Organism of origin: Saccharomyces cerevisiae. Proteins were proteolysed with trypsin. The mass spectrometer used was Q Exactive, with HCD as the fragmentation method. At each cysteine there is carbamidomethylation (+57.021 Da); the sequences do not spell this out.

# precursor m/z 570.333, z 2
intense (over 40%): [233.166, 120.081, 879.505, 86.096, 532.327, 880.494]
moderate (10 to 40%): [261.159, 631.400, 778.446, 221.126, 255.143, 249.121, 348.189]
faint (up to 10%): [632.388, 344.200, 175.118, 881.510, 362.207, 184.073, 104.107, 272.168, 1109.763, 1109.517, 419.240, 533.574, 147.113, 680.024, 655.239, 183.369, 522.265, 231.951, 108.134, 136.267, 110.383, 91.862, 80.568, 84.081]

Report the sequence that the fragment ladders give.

Since the precursor at m/z 570.333 has charge 2+, its neutral mass is 1138.651 Da.

Stepping through the y ions from the C-terminus, beginning from water plus a proton (19.018):
y1 175.118: +156.100 = R
y2 272.168: +97.050 = P
y3 419.240: +147.072 = F
y4 532.327: +113.087 = L/I
y5 631.400: +99.073 = V
y7 879.505: +248.105 = a gap consistent with F + T
The last y ion falls 260.15 short of MH+, which corresponds to a gap consistent with F + L/I

The b ladder begins at 1.007 (a proton) and is read from the N-terminus:
b2 261.159: +260.152 = a gap consistent with F + L/I
b3 362.207: +101.048 = T

Given the precursor mass, the b ion at 362.207 and the y ion at 631.400 break bonds that are 147.06 apart: F

From these steps alone: [260.152]TFVLFPR. L is written for L/I.

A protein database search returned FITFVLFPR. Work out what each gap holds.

Gap 260.152 -> FI (260.152)
Whole peptide: calculated 1138.654 Da, measured 1138.651.

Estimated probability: 99%
Assigned peaks: 86.096 is immonium L/I, 120.081 is immonium F, 175.118 is y1, 221.126 is int TF-CO, 233.166 is a2, 249.121 is int TF, 255.143 is y2-NH3, 261.159 is b2, 272.168 is y2, 344.200 is b3-H2O, 348.189 is int TFV, 362.207 is b3, 419.240 is y3, 532.327 is y4, 631.400 is y5, 778.446 is y6, 879.505 is y7